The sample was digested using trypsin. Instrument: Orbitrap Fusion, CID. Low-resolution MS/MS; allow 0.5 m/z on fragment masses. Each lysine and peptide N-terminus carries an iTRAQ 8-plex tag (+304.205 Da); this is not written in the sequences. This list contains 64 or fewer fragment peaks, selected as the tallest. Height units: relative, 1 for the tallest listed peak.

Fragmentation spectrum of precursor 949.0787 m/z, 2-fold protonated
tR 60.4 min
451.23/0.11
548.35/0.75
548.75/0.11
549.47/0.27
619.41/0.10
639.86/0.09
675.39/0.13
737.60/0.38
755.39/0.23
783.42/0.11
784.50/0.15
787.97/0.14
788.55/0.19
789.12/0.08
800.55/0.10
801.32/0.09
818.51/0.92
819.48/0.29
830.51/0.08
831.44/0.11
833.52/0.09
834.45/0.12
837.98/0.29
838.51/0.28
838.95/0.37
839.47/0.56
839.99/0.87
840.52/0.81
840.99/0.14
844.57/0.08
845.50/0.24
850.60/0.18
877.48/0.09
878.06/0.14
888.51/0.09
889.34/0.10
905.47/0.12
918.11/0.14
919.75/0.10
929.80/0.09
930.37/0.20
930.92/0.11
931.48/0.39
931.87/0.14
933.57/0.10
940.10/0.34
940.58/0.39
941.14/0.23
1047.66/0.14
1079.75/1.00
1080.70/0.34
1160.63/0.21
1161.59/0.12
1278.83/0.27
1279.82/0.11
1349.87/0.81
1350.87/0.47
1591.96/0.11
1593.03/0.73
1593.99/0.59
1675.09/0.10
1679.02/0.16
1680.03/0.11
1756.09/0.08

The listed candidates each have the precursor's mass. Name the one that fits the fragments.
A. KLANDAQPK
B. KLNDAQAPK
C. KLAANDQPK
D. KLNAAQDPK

The answer is B, KLNDAQAPK. Number of matched b and y ions: 8 for A, 14 for B, 9 for C and 9 for D.

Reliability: 99%
Ions assigned: 548.35 y2 | 619.41 y3 | 737.60 b1 | 800.55 y5-H2O | 818.51 y5 | 819.48 y5 iso1 | 850.60 b2 | 933.57 y6 | 940.10 parent-H2O^2+ | 1047.66 y7 | 1079.75 b4 | 1080.70 b4 iso1 | 1160.63 y8 | 1161.59 y8 iso1 | 1278.83 b6 | 1279.82 b6 iso1 | 1349.87 b7 | 1350.87 b7 iso1